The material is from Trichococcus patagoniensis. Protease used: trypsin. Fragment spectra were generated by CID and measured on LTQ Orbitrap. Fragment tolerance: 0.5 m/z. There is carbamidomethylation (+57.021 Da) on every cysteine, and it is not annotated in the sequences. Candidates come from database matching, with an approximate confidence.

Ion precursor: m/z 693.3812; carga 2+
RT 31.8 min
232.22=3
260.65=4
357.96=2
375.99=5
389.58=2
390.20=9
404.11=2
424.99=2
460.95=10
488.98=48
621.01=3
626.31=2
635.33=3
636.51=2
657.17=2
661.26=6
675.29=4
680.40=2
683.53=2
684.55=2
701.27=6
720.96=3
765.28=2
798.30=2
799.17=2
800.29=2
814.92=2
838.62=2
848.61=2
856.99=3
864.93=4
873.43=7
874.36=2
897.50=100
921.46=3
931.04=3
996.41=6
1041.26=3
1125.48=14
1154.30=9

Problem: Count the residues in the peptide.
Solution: 13 amino acid residues.

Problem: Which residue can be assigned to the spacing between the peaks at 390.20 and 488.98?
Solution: The gap equals 98.78 and corresponds to valine (V), which has a residue mass of 99.07.

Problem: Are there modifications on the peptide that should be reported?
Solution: Yes; oxidation on M2.

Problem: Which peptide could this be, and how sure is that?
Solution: IM(+15.99)EVPVGDALIGR - 99%

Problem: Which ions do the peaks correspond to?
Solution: {"897.50": "y(9)", "488.98": "b(4)", "1125.48": "y(11)", "460.95": "a(4)", "1154.30": "b(11)", "390.20": "b(3)", "701.27": "y(7)", "996.41": "y(10)", "1041.26": "b(10)", "232.22": "y(2)", "800.29": "y(8)"}

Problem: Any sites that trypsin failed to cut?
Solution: Missed sites: 0.

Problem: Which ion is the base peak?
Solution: Peak m/z 897.50 -> y(9): the last 9 residues (PVGDALIGR), charge 1+.

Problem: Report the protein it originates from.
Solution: ATP synthase subunit alpha (atpA, A0A2T5IN56), residues 94 to 106.